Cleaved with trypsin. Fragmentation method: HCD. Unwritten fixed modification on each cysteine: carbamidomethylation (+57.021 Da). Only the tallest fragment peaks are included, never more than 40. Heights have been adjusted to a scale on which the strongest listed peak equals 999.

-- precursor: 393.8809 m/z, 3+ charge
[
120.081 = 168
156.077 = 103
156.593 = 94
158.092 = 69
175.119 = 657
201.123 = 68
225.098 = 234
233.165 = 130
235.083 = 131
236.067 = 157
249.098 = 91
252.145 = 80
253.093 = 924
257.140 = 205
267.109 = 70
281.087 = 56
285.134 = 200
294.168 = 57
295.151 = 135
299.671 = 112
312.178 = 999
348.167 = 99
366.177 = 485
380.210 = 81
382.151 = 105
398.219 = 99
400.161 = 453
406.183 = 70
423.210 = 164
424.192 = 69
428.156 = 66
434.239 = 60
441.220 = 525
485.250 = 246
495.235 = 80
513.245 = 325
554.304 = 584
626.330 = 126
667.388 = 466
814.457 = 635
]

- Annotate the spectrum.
  175.119 -> y1 | 312.178 -> y2 | 156.593 -> y2^2+ | 441.220 -> y3 | 554.304 -> y4 | 667.388 -> y5 | 814.457 -> y6 | 366.177 -> b3 | 513.245 -> b4 | 626.330 -> b5 | 158.092 -> y1-NH3 | 294.168 -> y2-H2O | 295.151 -> y2-NH3 | 423.210 -> y3-H2O | 424.192 -> y3-NH3 | 348.167 -> b3-H2O | 495.235 -> b4-H2O | 201.123 -> a2 | 485.250 -> a4 | 225.098 -> internal DH-CO | 249.098 -> internal EH-H2O | 253.093 -> internal DH | 257.140 -> internal HF-CO | 267.109 -> internal EH | 285.134 -> internal HF | 398.219 -> internal HFI | 400.161 -> internal DHF | 120.081 -> immonium F

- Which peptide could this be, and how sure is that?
  IDHFILEHR
Confidence: near certain, 99%

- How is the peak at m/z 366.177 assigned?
  m/z 366.177 is due to b3, that is, the first 3 residues (IDH), charge 1+.